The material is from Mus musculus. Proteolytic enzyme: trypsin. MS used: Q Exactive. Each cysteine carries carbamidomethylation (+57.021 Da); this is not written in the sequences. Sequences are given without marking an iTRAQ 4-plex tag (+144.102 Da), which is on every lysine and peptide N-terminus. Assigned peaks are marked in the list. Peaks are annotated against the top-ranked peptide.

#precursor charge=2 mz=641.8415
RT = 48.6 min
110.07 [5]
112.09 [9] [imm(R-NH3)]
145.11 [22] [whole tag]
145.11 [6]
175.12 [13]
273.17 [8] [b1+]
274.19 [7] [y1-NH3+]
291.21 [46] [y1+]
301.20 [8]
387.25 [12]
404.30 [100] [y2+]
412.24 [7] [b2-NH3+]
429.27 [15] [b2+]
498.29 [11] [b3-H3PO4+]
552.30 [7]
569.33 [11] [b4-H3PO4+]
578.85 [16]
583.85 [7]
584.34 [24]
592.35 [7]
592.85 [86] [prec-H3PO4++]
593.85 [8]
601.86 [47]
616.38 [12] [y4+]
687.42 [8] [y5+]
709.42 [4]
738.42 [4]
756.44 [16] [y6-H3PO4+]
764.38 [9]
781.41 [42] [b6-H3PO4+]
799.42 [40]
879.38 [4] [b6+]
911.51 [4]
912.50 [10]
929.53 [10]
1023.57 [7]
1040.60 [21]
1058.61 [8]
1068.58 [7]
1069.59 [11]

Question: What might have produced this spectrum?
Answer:
#1 QRS[Phospho]APDLK (prob. 99%)

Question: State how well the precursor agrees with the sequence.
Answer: The error is -0.1 ppm relative to the theoretical m/z of 641.8416.